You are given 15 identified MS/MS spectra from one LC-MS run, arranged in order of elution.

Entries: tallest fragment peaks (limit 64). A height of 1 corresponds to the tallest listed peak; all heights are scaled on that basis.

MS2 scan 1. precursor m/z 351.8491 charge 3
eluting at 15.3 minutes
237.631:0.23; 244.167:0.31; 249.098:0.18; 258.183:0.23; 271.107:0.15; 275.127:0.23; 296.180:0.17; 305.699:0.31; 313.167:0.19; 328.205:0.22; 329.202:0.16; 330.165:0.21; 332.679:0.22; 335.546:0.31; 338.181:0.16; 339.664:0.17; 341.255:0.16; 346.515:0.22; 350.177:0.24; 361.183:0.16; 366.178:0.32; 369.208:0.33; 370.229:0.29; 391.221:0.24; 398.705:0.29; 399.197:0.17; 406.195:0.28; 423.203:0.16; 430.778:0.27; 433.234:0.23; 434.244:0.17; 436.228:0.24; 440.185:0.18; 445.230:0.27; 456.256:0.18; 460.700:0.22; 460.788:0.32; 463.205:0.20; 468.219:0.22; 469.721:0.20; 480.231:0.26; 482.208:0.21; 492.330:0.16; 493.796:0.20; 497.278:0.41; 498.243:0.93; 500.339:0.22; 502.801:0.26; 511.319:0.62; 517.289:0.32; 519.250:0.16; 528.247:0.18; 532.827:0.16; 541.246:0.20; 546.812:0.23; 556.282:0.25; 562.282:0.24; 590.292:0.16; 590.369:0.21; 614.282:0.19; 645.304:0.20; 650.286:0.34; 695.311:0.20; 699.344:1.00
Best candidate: GTVPHEQSAK
P(correct): 0.90
Precursor error: +0.4 ppm
Peak assignments:
433.234 → y4
562.282 → y5
699.344 → y6
350.177 → y6++
398.705 → y7++
237.631 → b5-H2O++
366.178 → b7-H2O++

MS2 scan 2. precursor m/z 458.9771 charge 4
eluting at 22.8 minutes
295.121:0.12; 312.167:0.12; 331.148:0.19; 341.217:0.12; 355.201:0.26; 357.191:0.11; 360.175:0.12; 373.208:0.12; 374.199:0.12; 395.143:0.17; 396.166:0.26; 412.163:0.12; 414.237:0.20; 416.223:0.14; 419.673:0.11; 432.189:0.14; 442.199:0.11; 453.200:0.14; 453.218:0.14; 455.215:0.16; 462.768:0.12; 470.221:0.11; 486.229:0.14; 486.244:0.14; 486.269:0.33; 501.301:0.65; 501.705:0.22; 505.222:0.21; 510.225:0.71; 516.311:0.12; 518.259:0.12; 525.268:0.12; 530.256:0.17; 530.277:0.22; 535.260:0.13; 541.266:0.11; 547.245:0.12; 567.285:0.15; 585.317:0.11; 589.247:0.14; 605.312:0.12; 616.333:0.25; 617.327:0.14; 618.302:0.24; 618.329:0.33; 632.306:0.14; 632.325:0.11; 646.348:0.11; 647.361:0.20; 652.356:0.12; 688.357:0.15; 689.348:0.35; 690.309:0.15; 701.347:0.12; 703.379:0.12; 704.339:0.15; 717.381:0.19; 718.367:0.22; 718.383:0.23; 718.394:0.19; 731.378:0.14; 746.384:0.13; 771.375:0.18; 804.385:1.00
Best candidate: NHAEHAMLDPTDPEKK
P(correct): 0.90
Precursor error: +14.7 ppm
Peak assignments:
501.301 → y4
616.333 → y5
717.381 → y6
589.247 → b5
396.166 → b7++
510.225 → b9++
501.705 → b9-NH3++

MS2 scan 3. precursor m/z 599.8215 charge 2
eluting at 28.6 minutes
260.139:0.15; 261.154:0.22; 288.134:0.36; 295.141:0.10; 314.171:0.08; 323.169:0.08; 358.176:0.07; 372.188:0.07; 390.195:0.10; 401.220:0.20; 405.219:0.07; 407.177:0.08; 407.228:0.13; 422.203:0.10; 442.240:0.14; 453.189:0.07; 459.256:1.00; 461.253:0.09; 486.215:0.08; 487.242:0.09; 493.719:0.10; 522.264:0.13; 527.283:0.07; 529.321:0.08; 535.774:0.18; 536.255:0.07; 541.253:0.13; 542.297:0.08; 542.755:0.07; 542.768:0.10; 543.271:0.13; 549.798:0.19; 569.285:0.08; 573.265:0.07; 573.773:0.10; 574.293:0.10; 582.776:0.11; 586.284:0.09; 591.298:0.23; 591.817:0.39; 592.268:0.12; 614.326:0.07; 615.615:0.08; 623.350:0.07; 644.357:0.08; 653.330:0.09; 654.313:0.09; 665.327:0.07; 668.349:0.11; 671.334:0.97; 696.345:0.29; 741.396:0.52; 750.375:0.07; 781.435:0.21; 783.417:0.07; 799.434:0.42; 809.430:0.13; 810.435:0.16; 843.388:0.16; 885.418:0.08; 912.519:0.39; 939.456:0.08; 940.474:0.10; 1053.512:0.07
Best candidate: RTFYQIENK
P(correct): 0.90
Precursor error: +11.9 ppm
Peak assignments:
261.154 → y2
390.195 → y3
405.219 → b3
696.345 → b5
809.430 → b6
372.188 → y3-H2O
614.326 → y5-NH3
668.349 → a5
781.435 → a6
591.298 → p-NH3++

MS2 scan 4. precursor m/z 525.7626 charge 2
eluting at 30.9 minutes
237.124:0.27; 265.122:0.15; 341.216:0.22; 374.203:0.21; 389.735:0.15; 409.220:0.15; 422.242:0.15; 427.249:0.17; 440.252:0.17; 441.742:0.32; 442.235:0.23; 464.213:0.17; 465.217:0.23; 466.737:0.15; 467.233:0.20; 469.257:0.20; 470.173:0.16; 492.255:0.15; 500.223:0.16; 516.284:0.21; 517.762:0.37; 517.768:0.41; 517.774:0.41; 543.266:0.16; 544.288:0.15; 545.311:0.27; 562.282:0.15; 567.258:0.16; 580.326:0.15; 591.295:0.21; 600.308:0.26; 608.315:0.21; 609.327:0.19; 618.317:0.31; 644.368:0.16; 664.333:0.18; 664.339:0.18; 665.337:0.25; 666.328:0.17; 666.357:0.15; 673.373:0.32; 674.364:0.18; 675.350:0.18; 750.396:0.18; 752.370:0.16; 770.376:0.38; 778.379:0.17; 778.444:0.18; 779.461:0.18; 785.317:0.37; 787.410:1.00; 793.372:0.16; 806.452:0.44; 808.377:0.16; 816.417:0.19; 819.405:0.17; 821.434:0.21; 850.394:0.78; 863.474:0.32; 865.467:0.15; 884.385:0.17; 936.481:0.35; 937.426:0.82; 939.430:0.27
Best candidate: LSGESLMGEK
P(correct): 0.90
Precursor error: +4.1 ppm
Peak assignments:
464.213 → y4
664.333 → y6
793.372 → y7
850.394 → y8
937.426 → y9

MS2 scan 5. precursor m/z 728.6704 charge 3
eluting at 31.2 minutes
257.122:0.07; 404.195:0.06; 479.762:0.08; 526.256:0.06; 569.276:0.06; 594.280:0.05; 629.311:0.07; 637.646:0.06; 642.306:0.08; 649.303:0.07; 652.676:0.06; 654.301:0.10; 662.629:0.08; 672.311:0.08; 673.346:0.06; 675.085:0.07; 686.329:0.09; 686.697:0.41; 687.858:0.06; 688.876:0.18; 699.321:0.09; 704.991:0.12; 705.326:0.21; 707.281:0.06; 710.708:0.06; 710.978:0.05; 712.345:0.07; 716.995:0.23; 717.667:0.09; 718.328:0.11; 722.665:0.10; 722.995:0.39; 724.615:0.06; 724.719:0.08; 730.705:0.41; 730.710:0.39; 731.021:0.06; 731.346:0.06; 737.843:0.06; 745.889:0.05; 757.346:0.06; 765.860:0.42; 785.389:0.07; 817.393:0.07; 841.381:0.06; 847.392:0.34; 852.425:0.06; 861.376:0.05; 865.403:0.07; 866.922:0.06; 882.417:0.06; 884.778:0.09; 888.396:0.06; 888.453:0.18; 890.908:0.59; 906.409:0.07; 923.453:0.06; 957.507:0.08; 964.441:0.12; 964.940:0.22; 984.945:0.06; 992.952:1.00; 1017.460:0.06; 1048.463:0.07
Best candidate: AQGFSYGTDNADPDKLNSQR
P(correct): 0.90
Precursor error: +0.7 ppm
Peak assignments:
957.507 → y8
629.311 → y11++
765.860 → y14++
847.392 → y15++
890.908 → y16++
964.441 → y17++
992.952 → y18++
704.991 → y19+++
257.122 → b3
404.195 → b4
757.346 → y14-NH3++
1048.463 → y19-NH3++
722.665 → p-H2O+++
722.995 → p-NH3+++
705.326 → y19+++ iso1
964.940 → y17++ iso1

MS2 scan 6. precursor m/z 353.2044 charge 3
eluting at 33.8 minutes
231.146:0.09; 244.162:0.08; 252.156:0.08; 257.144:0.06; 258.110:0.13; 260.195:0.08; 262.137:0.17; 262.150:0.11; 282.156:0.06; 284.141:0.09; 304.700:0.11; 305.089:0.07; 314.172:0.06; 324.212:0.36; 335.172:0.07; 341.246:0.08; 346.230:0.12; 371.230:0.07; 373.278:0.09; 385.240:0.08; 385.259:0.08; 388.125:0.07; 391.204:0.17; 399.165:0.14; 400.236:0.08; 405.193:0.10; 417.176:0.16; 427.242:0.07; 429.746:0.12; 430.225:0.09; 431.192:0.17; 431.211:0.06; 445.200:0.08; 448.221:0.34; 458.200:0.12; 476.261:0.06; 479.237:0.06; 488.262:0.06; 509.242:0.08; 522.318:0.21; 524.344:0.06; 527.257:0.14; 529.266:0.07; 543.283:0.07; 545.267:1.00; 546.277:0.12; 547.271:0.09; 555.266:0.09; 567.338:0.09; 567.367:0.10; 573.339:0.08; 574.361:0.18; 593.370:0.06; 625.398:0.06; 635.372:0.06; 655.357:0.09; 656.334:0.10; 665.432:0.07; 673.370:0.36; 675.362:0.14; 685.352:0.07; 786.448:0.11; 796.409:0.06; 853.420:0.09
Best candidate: SIAIKPWDK
P(correct): 0.98
Precursor error: -5.1 ppm
Peak assignments:
262.137 → y2
448.221 → y3
545.267 → y4
673.370 → y5
786.448 → y6
385.240 → b4
431.192 → y3-NH3
527.257 → y4-H2O
655.357 → y5-H2O
656.334 → y5-NH3
593.370 → b6-NH3
244.162 → a3
399.165 → int. PWD

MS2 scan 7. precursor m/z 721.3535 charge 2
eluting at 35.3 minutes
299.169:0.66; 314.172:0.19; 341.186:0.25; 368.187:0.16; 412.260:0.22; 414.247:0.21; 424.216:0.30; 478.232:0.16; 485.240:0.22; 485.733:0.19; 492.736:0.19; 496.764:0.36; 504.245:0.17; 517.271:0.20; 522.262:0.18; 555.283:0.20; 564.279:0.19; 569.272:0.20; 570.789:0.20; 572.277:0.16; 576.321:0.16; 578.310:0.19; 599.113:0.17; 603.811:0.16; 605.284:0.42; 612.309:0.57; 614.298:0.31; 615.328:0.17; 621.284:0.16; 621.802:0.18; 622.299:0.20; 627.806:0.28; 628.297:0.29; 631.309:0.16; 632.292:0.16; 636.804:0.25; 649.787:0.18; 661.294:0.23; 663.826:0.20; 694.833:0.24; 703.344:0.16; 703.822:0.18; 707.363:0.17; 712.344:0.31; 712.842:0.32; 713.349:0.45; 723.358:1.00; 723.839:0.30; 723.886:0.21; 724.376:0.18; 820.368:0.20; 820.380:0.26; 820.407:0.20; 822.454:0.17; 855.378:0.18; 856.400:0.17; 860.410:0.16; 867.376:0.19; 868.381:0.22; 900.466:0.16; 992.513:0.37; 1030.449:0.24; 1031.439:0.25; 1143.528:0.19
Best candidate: VAQIYFDGGQTDK
P(correct): 0.90
Precursor error: +2.7 ppm
Peak assignments:
605.284 → y6
867.376 → y8
1030.449 → y9
1143.528 → y10
572.277 → y10++
299.169 → b3
412.260 → b4
820.380 → b7-NH3
712.344 → p-H2O++
712.842 → p-NH3++
713.349 → p-NH3++ iso1

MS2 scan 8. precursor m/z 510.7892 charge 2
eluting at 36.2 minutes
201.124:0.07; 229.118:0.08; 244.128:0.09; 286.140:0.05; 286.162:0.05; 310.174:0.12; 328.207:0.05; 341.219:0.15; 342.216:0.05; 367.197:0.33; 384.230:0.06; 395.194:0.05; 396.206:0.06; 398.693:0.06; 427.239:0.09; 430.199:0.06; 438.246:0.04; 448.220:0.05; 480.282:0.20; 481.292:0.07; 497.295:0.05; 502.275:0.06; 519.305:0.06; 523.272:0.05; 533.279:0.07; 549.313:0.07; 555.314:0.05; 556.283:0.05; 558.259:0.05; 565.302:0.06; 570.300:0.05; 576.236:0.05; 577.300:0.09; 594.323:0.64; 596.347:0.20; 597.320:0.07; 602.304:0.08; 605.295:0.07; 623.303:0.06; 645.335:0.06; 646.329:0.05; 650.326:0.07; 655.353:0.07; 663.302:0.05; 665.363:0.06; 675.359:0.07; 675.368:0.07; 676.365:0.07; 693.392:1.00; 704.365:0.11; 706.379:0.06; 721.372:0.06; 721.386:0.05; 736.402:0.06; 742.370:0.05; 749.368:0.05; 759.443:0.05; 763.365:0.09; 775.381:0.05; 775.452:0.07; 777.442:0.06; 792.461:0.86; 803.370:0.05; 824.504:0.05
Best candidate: EVVVNIGYK
P(correct): 0.99
Precursor error: -1.3 ppm
Peak assignments:
310.174 → y2
367.197 → y3
480.282 → y4
594.323 → y5
693.392 → y6
792.461 → y7
229.118 → b2
577.300 → y5-NH3
676.365 → y6-NH3
201.124 → a2
502.275 → p-NH3++
448.220 → int. NIGY

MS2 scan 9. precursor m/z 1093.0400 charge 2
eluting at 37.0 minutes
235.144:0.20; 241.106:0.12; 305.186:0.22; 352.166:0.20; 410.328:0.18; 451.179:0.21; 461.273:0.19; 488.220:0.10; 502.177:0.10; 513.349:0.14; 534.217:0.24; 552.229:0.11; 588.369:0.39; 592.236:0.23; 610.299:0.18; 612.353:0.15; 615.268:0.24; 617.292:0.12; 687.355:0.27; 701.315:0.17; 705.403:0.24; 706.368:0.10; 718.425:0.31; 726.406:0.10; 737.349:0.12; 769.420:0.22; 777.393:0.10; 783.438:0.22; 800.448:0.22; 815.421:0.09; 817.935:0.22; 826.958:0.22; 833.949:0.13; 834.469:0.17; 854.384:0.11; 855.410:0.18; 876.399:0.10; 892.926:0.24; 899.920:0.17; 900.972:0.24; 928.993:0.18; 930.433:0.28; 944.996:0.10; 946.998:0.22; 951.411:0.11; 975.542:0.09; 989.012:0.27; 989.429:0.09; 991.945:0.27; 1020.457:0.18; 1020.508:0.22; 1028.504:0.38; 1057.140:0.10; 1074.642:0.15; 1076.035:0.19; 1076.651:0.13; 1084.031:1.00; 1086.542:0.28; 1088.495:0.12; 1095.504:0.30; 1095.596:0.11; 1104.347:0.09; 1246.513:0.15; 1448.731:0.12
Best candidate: EYTGTGKPQEVEYDALVGTK
P(correct): 0.90
Precursor error: +3.1 ppm
Peak assignments:
305.186 → y3
588.369 → y6
1448.731 → y13
946.998 → y18++
1028.504 → y19++
451.179 → b4
552.229 → b5
737.349 → b7
534.217 → b5-H2O
1084.031 → p-H2O++

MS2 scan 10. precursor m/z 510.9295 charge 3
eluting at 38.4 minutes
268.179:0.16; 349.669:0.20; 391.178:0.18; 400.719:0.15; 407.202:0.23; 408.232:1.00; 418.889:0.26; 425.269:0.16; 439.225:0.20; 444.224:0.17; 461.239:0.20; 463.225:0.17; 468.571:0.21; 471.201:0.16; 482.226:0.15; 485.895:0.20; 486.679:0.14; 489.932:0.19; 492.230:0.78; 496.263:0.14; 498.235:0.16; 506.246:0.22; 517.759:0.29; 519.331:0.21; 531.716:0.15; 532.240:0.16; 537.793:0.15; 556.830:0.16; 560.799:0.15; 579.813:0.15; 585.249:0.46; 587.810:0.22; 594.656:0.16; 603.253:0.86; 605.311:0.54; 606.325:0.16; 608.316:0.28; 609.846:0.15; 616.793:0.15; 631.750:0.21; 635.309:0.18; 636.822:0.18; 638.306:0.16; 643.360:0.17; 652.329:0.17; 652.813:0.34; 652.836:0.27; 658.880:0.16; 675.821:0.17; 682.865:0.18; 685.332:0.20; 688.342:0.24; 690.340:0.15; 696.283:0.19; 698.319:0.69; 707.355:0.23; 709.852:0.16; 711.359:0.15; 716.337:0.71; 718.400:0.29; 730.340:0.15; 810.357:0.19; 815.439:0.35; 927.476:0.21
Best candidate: AHYGSSLPILTEDK
P(correct): 0.90
Precursor error: -3.9 ppm
Peak assignments:
391.178 → y3
492.230 → y4
605.311 → y5
718.400 → y6
815.439 → y7
408.232 → y7++
603.253 → b6
716.337 → b7
407.202 → b8++
652.836 → y12-H2O++
585.249 → b6-H2O
698.319 → b7-H2O
349.669 → b7-H2O++
688.342 → a7

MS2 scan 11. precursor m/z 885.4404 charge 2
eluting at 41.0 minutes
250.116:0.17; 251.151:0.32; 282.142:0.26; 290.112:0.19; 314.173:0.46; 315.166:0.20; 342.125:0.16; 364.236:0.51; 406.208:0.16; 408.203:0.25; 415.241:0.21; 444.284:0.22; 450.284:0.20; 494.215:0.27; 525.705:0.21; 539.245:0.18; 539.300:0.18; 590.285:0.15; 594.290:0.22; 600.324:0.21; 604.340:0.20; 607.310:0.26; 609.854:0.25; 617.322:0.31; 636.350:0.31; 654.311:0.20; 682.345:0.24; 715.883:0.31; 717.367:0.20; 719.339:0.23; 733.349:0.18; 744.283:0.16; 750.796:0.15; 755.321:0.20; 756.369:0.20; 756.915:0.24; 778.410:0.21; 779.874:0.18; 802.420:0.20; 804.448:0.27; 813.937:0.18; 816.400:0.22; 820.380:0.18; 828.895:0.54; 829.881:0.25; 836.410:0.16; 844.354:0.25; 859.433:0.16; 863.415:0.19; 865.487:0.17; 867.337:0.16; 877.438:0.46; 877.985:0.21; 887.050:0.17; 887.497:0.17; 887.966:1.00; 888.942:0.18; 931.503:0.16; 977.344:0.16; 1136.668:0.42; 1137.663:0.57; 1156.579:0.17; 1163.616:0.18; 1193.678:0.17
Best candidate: IHINEDNDLVISMEK
P(correct): 0.90
Precursor error: -0.2 ppm
Peak assignments:
828.895 → y14++
251.151 → b2
364.236 → b3
607.310 → b5
682.345 → b12++
820.380 → y14-NH3++
590.285 → b5-NH3

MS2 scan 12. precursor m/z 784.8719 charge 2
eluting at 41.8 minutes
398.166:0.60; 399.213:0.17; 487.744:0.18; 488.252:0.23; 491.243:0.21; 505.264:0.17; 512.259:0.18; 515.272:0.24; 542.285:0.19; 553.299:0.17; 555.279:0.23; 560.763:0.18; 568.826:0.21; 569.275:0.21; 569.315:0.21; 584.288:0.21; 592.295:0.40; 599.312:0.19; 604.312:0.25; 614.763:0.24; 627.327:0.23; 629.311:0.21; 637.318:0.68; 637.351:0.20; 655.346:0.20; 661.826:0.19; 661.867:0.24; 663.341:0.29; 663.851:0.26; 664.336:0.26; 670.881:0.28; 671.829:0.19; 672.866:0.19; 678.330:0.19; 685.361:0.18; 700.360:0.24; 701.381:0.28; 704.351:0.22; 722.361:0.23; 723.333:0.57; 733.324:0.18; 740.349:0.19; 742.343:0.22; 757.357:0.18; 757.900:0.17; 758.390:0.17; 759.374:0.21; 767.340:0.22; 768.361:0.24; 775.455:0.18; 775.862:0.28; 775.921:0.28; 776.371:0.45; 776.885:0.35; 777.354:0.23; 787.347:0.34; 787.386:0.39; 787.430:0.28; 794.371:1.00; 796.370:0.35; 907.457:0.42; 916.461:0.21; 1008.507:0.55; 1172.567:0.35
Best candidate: AYYYTLAMTTNEK
P(correct): 0.99
Precursor error: +4.1 ppm
Peak assignments:
491.243 → y4
592.295 → y5
723.333 → y6
794.371 → y7
907.457 → y8
1008.507 → y9
398.166 → b3
776.371 → y7-H2O
777.354 → y7-NH3
740.349 → y12-H2O++
757.357 → b6-H2O
775.862 → p-H2O++

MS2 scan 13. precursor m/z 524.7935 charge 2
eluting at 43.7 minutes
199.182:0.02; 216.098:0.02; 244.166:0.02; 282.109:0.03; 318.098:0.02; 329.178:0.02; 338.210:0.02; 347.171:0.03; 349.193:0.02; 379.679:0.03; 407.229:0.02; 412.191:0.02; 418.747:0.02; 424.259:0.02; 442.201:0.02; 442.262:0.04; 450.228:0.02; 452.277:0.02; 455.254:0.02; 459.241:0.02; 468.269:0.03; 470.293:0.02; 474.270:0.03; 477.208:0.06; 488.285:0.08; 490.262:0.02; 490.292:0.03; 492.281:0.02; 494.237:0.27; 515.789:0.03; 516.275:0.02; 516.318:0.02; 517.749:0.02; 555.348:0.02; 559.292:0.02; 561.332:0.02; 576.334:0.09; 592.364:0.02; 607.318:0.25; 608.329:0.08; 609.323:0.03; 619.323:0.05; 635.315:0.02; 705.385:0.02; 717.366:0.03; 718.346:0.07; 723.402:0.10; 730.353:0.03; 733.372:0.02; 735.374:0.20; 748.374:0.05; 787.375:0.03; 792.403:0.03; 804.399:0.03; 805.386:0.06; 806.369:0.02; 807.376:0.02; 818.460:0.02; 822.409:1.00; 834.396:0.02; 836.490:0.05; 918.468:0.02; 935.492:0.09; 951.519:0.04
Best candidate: LISQLFGDR
P(correct): 0.99
Precursor error: +1.1 ppm
Peak assignments:
347.171 → y3
494.237 → y4
607.318 → y5
735.374 → y6
822.409 → y7
935.492 → y8
442.262 → b4
555.348 → b5
477.208 → y4-NH3
717.366 → y6-H2O
718.346 → y6-NH3
804.399 → y7-H2O
805.386 → y7-NH3
918.468 → y8-NH3
459.241 → y8-H2O++
424.259 → b4-H2O
199.182 → a2
515.789 → p-H2O++
516.275 → p-NH3++
216.098 → int. SQ
329.178 → int. ISQ

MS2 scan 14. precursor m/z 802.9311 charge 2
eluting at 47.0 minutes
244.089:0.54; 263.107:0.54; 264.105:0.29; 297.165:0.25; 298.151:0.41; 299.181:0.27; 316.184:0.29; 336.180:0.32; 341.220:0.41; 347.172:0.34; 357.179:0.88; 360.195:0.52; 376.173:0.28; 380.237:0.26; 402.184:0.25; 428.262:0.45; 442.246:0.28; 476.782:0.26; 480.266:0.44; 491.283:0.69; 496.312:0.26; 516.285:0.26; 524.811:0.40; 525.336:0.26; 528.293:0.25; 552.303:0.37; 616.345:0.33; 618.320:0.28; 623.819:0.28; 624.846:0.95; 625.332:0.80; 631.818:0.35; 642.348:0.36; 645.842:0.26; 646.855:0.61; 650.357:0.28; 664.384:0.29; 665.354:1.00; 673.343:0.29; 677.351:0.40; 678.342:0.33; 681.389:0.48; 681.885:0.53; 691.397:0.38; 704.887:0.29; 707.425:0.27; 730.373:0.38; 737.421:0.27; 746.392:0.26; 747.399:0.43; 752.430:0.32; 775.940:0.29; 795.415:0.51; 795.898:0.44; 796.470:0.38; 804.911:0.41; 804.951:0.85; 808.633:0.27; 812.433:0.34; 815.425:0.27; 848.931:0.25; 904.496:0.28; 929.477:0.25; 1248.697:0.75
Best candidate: NELPFTLIADTDKK
P(correct): 0.90
Precursor error: +1.2 ppm
Peak assignments:
491.283 → y4
677.351 → y6
1248.697 → y11
624.846 → y11++
681.389 → y12++
244.089 → b2
357.179 → b3
815.425 → b7
681.885 → y12++ iso1

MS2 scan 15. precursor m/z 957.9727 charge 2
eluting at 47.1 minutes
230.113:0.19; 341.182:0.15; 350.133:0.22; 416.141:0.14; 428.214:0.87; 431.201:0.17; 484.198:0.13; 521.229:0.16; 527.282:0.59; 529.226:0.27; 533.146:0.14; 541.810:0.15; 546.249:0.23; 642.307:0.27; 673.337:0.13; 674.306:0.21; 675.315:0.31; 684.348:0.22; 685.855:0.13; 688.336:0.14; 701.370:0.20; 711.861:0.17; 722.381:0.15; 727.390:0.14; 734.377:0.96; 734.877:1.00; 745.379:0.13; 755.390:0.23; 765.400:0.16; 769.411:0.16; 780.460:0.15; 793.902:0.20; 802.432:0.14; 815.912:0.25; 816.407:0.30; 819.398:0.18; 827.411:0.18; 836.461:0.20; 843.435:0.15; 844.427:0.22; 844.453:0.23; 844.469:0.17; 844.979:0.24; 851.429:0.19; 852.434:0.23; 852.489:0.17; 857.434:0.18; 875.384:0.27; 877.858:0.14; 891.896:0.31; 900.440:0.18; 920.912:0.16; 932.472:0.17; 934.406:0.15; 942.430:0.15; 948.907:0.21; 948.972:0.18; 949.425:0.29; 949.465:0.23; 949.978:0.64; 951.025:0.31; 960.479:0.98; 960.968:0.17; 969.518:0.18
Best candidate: GDNELIITLASNPSAEDR
P(correct): 0.90
Precursor error: -1.1 ppm
Peak assignments:
674.306 → y6
875.384 → y8
416.141 → b4
529.226 → b5
642.307 → b6
755.390 → b7
969.518 → b9
948.972 → p-H2O++
949.465 → p-NH3++

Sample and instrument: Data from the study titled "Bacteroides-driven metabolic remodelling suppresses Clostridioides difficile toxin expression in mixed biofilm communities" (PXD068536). Sample origin: Phocaeicola dorei CL02T00C15. The proteins underwent trypsin digestion. The mass spectrometer was timsTOF Pro.